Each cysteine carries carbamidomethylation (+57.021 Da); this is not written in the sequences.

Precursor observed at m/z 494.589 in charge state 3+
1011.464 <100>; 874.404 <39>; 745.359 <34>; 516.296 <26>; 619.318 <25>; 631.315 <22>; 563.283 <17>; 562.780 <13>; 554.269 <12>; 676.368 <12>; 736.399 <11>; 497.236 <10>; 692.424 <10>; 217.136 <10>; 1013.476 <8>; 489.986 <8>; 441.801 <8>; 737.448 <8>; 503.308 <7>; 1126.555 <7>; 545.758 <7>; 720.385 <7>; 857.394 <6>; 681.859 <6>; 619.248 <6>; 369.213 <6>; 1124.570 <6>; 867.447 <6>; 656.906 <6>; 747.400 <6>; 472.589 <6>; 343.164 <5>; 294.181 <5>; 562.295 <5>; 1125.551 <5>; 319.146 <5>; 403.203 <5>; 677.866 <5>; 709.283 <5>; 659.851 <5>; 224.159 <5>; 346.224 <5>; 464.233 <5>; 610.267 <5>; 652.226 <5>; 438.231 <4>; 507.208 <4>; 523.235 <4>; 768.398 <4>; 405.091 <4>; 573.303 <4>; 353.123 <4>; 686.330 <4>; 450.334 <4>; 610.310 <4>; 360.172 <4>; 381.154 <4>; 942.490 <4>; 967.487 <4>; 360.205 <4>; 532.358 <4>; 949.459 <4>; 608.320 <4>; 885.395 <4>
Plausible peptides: {"MLILHENDLMPR": 0.99}
Modifications: none; Monoisotopic mass: 1480.7530 Da; Bonds covered: 7 of 11; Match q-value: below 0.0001; Neutral mass: 1480.745 Da
Annotation: 516.30 = y4, 631.32 = y5, 745.36 = y6, 874.40 = y7, 1011.46 = y8, 1124.57 = y9, 562.78 = y9²⁺, 619.32 = y10²⁺, 857.39 = y7-NH3, 497.24 = y8-H2O²⁺, 554.27 = y9-NH3²⁺, 610.31 = y10-H2O²⁺, 360.21 = b6-H2O²⁺, 949.46 = b8-NH3, 217.14 = a2, 563.28 = y9²⁺ iso1

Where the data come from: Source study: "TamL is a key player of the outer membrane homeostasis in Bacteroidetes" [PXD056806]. Taxonomy: Flavobacterium johnsoniae. Conditions of this sample: medium: CYE medium. The protein sample was treated with trypsin for digestion. Instrument = timsTOF Pro.